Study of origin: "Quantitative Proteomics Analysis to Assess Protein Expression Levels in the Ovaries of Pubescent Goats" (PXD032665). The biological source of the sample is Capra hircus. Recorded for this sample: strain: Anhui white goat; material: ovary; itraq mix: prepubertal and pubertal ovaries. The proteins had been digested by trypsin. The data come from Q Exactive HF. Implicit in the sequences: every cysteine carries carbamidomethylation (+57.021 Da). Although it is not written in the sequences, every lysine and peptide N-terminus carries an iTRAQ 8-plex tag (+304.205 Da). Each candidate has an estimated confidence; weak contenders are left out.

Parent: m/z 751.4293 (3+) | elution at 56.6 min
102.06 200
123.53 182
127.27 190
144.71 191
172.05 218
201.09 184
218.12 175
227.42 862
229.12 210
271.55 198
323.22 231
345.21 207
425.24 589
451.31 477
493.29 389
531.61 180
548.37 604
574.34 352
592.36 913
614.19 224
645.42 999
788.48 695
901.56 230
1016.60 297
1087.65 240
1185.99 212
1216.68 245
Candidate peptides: {"TSVPVLDAELFMPPK": "very strong"}
Modifications: only the fixed ones; Chemical formula: C90[13C]14H170N22[15N]2O28S; Calculated mass: 2251.2748 Da; Intensity explained: 64%; Bond coverage: 9 of 14; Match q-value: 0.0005; Precursor neutral mass: 2251.266 Da; Order taken from the database: T1-S2, P4-V5, L10-M12, P14-K15
Assignments:
m/z 548.37: y2
m/z 645.42: y3
m/z 323.22: y3^2+
m/z 493.29: b2
m/z 592.36: b3
m/z 788.48: b5
m/z 901.56: b6
m/z 1016.60: b7
m/z 1087.65: b8
m/z 1216.68: b9
m/z 574.34: b3-H2O
m/z 201.09: internal AE
m/z 425.24: internal PVLD
m/z 102.06: imm. E